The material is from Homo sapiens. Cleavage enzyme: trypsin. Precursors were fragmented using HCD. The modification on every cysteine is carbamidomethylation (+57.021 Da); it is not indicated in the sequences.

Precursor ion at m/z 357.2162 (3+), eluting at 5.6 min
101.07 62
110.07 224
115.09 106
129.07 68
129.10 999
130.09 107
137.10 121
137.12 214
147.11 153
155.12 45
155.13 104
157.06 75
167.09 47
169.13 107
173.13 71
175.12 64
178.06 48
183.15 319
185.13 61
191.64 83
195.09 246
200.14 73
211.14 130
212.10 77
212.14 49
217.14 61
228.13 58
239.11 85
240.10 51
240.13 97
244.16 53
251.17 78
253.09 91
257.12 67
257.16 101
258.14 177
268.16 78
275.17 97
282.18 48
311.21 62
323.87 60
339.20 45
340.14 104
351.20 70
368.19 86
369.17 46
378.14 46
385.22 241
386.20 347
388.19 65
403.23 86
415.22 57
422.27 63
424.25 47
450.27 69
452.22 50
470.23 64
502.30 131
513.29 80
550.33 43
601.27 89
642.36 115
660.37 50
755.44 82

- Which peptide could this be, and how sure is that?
  AKPLGTVQQK
Est. probability: 99%

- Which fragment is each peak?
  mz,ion
101.07,immonium Q
129.10,y1-H2O
130.09,y1-NH3
147.11,y1
200.14,b2
257.16,y2-H2O
258.14,y2-NH3
268.16,int PLG
275.17,y2
385.22,y3-H2O
386.20,y3-NH3
403.23,y3
450.27,b5-NH3
502.30,y4
550.33,b6-H2O
642.36,y6-H2O
660.37,y6
755.44,y7-H2O

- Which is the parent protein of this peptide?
  HEAT repeat-containing protein 1 (HEATR1, Q9H583), residues 1171 to 1180.

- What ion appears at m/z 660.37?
  m/z 660.37 = y6; the last 6 residues (GTVQQK), charge 1+.

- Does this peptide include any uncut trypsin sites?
  There are none.